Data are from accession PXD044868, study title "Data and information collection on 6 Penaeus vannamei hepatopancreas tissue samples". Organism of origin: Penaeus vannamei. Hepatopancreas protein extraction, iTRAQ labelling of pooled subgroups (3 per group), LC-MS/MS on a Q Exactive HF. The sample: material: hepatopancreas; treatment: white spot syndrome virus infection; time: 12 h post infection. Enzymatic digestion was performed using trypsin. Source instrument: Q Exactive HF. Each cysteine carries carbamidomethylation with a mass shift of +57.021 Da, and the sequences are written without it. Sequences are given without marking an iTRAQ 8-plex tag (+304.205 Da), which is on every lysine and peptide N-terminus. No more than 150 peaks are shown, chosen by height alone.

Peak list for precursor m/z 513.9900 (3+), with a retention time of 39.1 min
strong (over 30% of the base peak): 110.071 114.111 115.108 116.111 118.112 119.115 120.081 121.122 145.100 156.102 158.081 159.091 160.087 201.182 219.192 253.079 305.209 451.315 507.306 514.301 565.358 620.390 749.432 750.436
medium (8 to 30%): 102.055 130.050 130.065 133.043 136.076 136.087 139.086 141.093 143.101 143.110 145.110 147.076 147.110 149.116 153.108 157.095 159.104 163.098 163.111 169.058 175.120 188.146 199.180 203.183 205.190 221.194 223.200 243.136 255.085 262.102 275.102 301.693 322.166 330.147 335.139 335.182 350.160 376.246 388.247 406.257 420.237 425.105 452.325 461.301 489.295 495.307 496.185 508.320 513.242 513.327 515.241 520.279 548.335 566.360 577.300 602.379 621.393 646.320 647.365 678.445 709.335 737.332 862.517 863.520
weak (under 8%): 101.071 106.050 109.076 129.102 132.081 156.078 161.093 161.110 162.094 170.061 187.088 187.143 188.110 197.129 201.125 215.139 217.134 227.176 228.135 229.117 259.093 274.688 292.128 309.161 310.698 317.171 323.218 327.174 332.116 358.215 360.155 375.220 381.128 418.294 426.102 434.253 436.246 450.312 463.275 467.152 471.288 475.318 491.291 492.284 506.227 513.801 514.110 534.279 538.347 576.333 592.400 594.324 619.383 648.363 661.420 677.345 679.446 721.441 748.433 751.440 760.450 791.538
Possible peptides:
- TTIELLNK - 99%
Modified residues: only the fixed ones
Elemental formula: C55[13C]14H122N16[15N]2O20
Calculated monoisotopic mass: 1538.9493 Da
Precursor mass error: -0.7 ppm
Explained intensity: 39%
Bonds covered: 7 of 7
Measured neutral mass: 1538.948 Da
Residues whose order the peaks leave open: none
Annotated peaks: 451.315 -> y1, 565.358 -> y2, 678.445 -> y3, 406.257 -> b1, 507.306 -> b2, 620.390 -> b3, 749.432 -> b4, 862.517 -> b5, 548.335 -> y2-NH3, 661.420 -> y3-NH3, 489.295 -> b2-H2O, 602.379 -> b3-H2O, 592.400 -> a3, 721.441 -> a4, 102.055 -> imm. E, 305.209 -> intact tag, 114.111 -> reporter, 115.108 -> reporter, 116.111 -> reporter, 118.112 -> reporter, 119.115 -> reporter, 121.122 -> reporter, 566.360 -> y2 isotope, 621.393 -> b3 isotope, 679.446 -> y3 isotope, 750.436 -> b4 isotope, 751.440 -> b4 2nd isotope, 863.520 -> b5 isotope